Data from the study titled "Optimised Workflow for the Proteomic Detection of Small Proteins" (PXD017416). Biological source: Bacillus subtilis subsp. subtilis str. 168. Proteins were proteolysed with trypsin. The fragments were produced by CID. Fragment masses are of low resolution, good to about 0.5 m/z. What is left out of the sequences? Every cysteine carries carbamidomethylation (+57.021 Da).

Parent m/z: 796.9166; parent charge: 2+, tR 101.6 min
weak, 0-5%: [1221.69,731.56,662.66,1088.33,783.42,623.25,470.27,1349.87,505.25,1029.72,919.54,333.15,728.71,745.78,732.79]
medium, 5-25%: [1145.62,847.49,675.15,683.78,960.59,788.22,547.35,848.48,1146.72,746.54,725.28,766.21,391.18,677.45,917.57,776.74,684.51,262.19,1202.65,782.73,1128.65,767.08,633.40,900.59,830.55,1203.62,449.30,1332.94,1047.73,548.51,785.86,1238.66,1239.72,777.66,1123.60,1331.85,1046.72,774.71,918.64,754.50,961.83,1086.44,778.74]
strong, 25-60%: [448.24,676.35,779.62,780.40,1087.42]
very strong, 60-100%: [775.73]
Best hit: LIQDYLK(carb)EVGESR
Reliability: fairly confident, 90%
Other possibilities: none in contention
Mods: carbamylation on K7
Mass error: -1.2 ppm
Intensity explained: 51%
Backbone bonds with an ion: 10 of 12
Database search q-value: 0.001
Source protein: ATP synthase subunit b (atpF, P37814)
Organism: Bacillus subtilis
Neutral mass: 1591.819 Da
Stretches of unproven order: S12-R13
Peak labels:
262.19 → y2
391.18 → y3
448.24 → y4
449.30 → y4 M+1
470.27 → b4
547.35 → y5
548.51 → y5 M+1
633.40 → b5
676.35 → y6
677.45 → y6 M+1
683.78 → y11 2+
746.54 → b6
788.22 → prec-H2O 2+
847.49 → y7
848.48 → y7 M+1
900.59 → b7-NH3
917.57 → b7
918.64 → b7 M+1
960.59 → y8
1046.72 → b8
1123.60 → y9
1128.65 → b9-NH3
1145.62 → b9
1146.72 → b9 M+1
1202.65 → b10
1203.62 → b10 M+1
1221.69 → y10-NH3
1238.66 → y10
1239.72 → y10 M+1
1331.85 → b11